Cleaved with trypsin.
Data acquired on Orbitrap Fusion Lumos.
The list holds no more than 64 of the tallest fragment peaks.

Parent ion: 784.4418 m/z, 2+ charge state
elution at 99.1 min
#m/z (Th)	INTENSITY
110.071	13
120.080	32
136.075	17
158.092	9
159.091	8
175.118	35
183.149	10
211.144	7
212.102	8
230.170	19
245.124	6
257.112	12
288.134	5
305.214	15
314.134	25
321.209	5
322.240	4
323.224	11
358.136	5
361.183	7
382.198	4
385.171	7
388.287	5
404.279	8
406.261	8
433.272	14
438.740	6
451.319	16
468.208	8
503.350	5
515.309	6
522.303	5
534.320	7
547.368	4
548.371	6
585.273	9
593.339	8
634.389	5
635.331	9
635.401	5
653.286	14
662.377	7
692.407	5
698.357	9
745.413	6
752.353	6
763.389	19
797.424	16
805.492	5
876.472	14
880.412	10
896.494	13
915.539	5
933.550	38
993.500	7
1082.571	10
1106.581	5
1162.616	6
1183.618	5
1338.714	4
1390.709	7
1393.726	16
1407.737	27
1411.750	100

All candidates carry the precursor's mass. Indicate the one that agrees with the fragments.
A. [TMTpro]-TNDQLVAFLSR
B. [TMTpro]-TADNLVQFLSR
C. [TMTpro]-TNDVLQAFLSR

A

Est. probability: 99%
Assignments:
F immonium	120.08
y1-NH3	158.09
y1	175.12
y2-NH3	245.12
whole tag	305.21
NDQ internal	358.14
b1	406.26
y4	522.30
y5	593.34
b3	635.33
y6	692.41
b4	763.39
y7	805.49
b5	876.47
y8-H2O	915.54
y8	933.55
y10	1162.62